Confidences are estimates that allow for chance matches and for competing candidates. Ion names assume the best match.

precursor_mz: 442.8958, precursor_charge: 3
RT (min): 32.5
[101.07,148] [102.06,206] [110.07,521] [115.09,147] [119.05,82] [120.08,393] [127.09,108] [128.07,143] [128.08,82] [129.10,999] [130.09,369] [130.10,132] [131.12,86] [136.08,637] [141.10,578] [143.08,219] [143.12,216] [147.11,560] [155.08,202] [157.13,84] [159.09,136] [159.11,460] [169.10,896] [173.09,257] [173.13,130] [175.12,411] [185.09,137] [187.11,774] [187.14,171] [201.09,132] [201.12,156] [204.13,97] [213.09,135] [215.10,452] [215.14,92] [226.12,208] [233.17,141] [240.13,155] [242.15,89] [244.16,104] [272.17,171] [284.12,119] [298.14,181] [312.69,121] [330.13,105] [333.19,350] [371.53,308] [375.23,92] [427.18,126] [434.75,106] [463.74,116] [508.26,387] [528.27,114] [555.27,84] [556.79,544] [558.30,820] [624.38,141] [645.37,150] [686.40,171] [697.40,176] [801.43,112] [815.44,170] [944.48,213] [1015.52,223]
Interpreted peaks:
- 147.11: y_1+ +K
- 333.19: y_2+ +W
- 558.30: y_4+ +PQ
- 686.40: y_5+ +K
- 815.44: y_6+ +E
- 944.48: y_7+ +E
- 1015.52: y_8+ +A
- 508.26: y_8++
- 556.79: y_9++ +P
- 371.53: y_9+++
- 215.10: b_2+ +VD
- 129.10: y_1-H2O+
- 130.09: y_1-NH3+
- 463.74: y_7-H2O++
- 187.11: a_2+
- 284.12: internal-DPA
- 298.14: internal-PAE
- 330.13: internal-AEE
- 427.18: internal-PAEE
- 555.27: internal-PAEEK
- 101.07: imm. Q
- 102.06: imm. E
- 159.09: imm. W
Peptide matches:
#1 VDPAEEKPQWK	high
Monoisotopic mass: 1325.6616 Da | Mass error: +3.0 ppm | Share of listed intensity explained: 47% | Bond coverage: 8 of 10

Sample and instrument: Sample source (organism): Drosophila melanogaster. Proteins were proteolysed with trypsin. Instrument used: Q Exactive. Fragmentation used: HCD.